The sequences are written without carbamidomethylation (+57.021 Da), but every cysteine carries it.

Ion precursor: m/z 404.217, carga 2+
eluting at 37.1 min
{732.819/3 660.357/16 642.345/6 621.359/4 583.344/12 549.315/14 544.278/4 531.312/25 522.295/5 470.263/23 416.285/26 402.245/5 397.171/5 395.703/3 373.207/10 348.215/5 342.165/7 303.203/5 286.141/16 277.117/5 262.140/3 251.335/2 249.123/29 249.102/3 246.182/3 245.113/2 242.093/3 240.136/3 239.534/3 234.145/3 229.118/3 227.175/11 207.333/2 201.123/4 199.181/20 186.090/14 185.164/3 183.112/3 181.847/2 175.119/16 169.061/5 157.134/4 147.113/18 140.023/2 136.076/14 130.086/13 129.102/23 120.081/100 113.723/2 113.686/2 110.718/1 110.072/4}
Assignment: FQ[Deamidated]DLGVK
Est. probability: 0.99
Modifications: deamidation on Q2; Protein: Septin-9 (SEPTIN9, Q9UHD8); Protein positions: 63-69; Residues the ladder does not order: none
Labelled peaks: 120.08 -> immonium F, 129.10 -> y(1)-H2O, 130.09 -> y(1)-NH3, 147.11 -> y(1), 201.12 -> int DL-CO, 229.12 -> int DL, 246.18 -> y(2), 249.12 -> a(2), 277.12 -> b(2), 286.14 -> int DLG, 303.20 -> y(3), 395.70 -> precursor-NH3++, 416.29 -> y(4), 531.31 -> y(5), 642.35 -> y(6)-H2O, 660.36 -> y(6)

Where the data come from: The sample was prepared from Homo sapiens. The digesting enzyme was trypsin. The technique used to fragment the peptides was HCD.